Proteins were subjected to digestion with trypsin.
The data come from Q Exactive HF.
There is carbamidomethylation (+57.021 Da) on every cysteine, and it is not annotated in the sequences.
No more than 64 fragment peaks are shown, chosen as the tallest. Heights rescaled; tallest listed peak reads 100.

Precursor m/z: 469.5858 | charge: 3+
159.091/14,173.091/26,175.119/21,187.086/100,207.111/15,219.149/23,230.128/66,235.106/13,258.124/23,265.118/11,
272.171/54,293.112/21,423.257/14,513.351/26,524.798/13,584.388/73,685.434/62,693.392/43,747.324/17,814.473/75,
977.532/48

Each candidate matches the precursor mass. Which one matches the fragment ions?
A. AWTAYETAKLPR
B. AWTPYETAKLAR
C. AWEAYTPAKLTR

AWTAYETAKLPR, option A.

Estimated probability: 0.99
Assigned peaks:
ion	m/z
y7	814.473
y5	584.388
a2	230.128
y6	685.434
y2	272.171
y8	977.532
y4	513.351
internal TA	173.091
b2	258.124
y1	175.119
internal YE	293.112
internal AY-CO	207.111
W immonium	159.091
y9++	524.798
internal AY	235.106
internal YE-CO	265.118